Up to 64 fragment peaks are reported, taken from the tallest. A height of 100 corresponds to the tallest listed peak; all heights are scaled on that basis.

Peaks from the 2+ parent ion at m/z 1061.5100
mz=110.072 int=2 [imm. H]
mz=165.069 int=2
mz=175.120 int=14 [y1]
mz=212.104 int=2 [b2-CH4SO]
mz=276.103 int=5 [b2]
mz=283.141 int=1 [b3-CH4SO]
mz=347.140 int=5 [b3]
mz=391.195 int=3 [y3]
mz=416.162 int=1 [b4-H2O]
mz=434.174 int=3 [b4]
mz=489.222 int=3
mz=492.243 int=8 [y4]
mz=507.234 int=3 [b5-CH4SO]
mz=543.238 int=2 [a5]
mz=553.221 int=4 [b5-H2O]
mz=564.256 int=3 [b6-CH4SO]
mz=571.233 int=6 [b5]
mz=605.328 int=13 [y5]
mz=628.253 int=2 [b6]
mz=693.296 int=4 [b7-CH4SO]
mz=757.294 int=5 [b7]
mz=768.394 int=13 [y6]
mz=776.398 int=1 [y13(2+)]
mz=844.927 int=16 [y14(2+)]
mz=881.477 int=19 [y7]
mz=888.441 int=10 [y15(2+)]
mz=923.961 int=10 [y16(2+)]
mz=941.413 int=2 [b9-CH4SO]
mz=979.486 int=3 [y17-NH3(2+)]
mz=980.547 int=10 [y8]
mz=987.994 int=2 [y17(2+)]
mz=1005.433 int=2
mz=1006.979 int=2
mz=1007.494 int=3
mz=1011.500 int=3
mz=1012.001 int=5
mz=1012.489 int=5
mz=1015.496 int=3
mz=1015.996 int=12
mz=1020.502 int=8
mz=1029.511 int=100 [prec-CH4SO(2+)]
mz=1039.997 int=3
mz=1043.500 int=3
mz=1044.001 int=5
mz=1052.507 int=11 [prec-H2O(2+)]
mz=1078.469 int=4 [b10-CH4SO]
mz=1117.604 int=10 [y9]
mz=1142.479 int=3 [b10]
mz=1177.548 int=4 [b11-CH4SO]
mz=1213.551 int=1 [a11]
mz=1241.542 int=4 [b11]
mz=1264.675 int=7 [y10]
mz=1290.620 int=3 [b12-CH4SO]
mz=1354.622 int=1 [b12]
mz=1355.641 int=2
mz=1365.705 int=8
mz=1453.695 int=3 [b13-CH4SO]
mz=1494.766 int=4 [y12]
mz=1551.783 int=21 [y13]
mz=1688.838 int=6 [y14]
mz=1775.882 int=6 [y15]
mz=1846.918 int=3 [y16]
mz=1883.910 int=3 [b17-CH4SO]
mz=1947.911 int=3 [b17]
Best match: M[+15.9949]QASHGETFHVLYLTTDR (very high, 99%)
Modifications: oxidation on M1
Chemical formula: C92H140N26O30S
Mass error: +4.9 ppm
Bonds covered: 16 of 17
Taxon: Homo sapiens
Order taken from the database: T16-D17

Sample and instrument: The sample was taken from Homo sapiens. Digest: trypsin. Frag. method: HCD.